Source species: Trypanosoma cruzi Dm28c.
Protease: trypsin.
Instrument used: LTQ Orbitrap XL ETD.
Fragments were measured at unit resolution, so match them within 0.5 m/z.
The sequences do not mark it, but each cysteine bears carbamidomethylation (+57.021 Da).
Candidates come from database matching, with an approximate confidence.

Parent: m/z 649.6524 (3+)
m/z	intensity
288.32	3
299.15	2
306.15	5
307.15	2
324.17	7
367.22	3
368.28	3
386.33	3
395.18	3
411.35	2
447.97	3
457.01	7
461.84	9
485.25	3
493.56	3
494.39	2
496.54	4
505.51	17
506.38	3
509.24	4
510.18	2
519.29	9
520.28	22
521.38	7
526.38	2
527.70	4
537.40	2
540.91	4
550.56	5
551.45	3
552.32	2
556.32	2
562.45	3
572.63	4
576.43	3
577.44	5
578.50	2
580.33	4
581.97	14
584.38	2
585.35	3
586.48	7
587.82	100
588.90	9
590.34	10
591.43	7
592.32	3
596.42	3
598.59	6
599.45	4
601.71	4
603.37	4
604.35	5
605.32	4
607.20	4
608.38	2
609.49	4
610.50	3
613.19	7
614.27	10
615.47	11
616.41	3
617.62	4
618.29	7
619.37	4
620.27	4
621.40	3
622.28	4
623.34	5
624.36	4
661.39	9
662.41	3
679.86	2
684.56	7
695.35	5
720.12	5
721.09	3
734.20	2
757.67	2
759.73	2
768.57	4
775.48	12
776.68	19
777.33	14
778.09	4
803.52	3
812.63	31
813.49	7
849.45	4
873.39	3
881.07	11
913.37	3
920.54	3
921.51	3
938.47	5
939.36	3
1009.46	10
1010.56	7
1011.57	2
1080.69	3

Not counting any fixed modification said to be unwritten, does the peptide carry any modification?
No, there is none to report.

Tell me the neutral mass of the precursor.
Result 1945.935 Da; calc: (m/z − 1.00728) × 3.

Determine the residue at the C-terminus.
R, that is, arginine.

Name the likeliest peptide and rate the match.
SVHANADATAPHNAASTGVR (confident, 99%)

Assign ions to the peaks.
ion	m/z
y_5	519.29
y_6	590.34
y_7	661.39
y_8	775.48
y_10	1009.46
y_10^2+	505.51
y_16^2+	776.68
y_17^2+	812.63
y_18^2+	881.07
y_18^3+	587.82
b_3	324.17
b_4	395.18
b_5	509.24
b_6	580.33
b_7	695.35
b_10	938.47
y_7 isotope	662.41
b_10 isotope	939.36
y_10 isotope	1010.56

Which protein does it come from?
Uncharacterized protein (TCDM_08375, V5ASD7), residues 218 to 237.